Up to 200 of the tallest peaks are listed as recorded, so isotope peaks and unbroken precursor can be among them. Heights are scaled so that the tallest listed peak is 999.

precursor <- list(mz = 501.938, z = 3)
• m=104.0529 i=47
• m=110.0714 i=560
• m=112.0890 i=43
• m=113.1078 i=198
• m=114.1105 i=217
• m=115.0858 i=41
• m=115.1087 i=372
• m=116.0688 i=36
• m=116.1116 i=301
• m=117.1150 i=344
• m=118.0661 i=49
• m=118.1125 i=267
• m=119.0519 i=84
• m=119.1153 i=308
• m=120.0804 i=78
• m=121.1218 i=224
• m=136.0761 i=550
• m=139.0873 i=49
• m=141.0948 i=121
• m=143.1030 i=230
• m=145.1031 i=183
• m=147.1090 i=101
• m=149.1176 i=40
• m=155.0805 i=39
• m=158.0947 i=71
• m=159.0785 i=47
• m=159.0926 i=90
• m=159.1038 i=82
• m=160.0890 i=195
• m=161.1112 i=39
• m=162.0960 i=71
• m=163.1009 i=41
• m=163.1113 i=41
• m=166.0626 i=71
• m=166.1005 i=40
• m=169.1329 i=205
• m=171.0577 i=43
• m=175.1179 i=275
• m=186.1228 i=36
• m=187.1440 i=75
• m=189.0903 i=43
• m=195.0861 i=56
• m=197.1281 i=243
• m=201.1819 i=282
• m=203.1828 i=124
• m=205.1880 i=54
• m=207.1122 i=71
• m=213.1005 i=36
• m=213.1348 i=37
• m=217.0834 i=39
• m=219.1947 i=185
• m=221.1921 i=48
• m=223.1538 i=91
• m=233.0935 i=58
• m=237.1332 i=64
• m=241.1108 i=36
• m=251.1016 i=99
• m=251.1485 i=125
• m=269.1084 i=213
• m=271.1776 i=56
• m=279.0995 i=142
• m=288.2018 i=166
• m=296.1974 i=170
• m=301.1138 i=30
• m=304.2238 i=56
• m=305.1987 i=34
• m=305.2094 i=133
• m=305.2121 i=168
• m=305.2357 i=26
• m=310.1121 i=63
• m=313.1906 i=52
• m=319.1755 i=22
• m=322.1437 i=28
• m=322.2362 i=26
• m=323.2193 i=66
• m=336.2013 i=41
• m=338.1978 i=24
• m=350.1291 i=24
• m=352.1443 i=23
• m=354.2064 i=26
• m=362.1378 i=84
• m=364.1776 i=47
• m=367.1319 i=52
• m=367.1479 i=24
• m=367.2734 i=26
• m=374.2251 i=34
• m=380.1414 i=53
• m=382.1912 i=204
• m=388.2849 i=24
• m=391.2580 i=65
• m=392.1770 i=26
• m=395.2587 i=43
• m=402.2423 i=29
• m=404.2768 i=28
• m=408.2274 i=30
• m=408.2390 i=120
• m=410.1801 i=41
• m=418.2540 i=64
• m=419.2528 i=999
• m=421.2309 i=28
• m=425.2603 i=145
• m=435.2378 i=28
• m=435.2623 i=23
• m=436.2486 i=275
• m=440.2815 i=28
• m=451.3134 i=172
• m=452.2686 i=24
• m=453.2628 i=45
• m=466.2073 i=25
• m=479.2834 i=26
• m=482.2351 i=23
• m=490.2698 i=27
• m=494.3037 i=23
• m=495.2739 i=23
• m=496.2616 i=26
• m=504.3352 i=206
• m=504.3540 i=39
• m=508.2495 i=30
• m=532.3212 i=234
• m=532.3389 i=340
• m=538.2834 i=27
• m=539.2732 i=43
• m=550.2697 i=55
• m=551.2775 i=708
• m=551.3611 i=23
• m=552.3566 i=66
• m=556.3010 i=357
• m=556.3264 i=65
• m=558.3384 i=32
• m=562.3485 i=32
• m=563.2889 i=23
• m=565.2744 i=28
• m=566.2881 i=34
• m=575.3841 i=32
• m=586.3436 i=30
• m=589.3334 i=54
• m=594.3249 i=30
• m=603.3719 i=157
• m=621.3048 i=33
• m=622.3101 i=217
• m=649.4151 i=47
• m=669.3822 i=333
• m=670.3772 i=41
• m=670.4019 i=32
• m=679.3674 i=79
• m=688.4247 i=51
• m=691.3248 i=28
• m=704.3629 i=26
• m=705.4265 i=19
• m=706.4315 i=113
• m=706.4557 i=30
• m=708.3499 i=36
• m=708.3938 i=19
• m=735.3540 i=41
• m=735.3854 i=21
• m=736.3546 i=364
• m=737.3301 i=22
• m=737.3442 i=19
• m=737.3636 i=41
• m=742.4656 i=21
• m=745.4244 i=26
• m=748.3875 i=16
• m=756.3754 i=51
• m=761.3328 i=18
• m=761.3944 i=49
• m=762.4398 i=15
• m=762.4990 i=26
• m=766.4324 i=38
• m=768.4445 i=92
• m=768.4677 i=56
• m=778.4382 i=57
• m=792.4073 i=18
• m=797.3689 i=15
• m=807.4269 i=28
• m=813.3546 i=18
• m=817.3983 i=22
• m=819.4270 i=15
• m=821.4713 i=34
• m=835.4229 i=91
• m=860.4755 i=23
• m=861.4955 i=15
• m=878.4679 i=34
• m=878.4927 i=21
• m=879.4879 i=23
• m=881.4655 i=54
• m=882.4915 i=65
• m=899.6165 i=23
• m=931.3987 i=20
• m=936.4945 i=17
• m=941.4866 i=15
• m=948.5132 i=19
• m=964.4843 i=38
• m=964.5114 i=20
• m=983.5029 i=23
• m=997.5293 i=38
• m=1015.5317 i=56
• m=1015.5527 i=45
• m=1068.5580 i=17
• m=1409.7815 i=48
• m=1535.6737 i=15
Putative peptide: (itraq8)-MDANVLMHLR [confident]
Elemental formula: C57[13C]7H110N19[15N]O17S2
Theoretical neutral mass: 1502.8004 Da
Bonds covered: 9 of 9
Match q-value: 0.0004
Protein: tRNA (guanine(27)-N(2))-dimethyltransferase (Trmt1l, A2RSY6)
Protein positions: 351-360
Protein's organism: Mus musculus
Measured neutral mass: 1502.792 Da
Fragment assignments: 104.0529 = imm(M); 110.0714 = imm(H); 113.1078 = reporter; 114.1105 = reporter; 115.1087 = reporter; 116.1116 = reporter; 117.1150 = reporter; 118.1125 = reporter; 119.1153 = reporter; 121.1218 = reporter; 158.0947 = y1-NH3; 175.1179 = y1; 213.1348 = y3++; 271.1776 = y2-NH3; 288.2018 = y2; 301.1138 = internal-DAN; 305.2094 = tag ion; 382.1912 = internal-LMH; 408.2390 = y3-NH3; 425.2603 = y3; 436.2486 = b1; 495.2739 = internal-LMHL; 496.2616 = prec-NH3+++; 539.2732 = y4-NH3; 551.2775 = b2; 556.3010 = y4; 594.3249 = a3; 622.3101 = b3; 669.3822 = y5; 736.3546 = b4; 737.3636 = b4 iso1; 768.4445 = y6; 807.4269 = a5; 835.4229 = b5; 882.4915 = y7; 936.4945 = y8-NH3; 948.5132 = b6; 1068.5580 = y9

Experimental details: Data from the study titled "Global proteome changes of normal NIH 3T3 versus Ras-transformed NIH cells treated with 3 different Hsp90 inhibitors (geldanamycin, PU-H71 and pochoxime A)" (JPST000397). The sample was taken from Mus musculus. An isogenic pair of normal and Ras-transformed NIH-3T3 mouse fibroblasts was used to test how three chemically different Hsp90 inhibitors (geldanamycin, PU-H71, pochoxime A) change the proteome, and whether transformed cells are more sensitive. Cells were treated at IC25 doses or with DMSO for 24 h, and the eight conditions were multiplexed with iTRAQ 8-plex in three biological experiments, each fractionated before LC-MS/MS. The sample: material: cultured fibroblast cells; time: 24 h treatment; medium: DMEM with 10% fetal bovine serum; mixed in run: normal NIH-3T3 and Ras-transformed NIH-3T3 cells treated with vehicle (DMSO), geldanamycin, PU-H71 or pochoxime A. Proteolysis: trypsin. MS instrument: TripleTOF 5600.